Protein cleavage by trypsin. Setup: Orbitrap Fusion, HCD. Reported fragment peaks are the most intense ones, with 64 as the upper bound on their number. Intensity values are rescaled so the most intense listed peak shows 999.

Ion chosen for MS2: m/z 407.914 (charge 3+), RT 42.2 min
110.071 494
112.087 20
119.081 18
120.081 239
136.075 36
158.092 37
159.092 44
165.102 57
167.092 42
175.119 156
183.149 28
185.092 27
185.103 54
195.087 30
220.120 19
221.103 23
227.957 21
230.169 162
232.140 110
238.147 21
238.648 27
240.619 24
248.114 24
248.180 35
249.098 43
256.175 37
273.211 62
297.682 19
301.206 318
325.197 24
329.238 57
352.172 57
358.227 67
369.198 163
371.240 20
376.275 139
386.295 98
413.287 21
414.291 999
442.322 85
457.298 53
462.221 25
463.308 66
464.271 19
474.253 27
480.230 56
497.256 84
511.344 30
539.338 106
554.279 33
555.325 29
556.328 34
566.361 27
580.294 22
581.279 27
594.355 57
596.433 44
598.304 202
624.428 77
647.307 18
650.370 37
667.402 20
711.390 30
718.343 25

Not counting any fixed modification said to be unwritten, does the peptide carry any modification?
Reportable modification: yes; a TMT 6/10/11-plex tag on the N-terminus.

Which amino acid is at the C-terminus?
R, that is, arginine.

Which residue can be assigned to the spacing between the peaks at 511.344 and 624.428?
Gap of 113.084 observed, consistent with residue mass 113.084 for leucine or isoleucine (L/I).

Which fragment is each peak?
y1 = 175.119 | y2 = 232.140 | y3 = 369.198 | y3^2+ = 185.103 | y4 = 497.256 | y5 = 598.304 | y6 = 711.390 | b1 = 301.206 | b2 = 414.291 | b3 = 511.344 | b4 = 624.428 | y1-NH3 = 158.092 | y3-NH3 = 352.172 | y4-NH3 = 480.230 | y4-NH3^2+ = 240.619 | y5-H2O = 580.294 | y5-NH3 = 581.279 | a1 = 273.211 | a2 = 386.295 | a4 = 596.433 | internal HG-CO = 167.092 | internal HG = 195.087 | immonium H = 110.071 | immonium R-NH3 = 112.087 | intact tag = 230.169

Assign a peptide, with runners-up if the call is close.
(tmt)-ALPITQHGR
Reliability: 0.99

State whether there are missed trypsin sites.
None present.

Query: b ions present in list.
b1, b2, b3 and b4.

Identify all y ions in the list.
y1, y2, y3, y4, y5 and y6.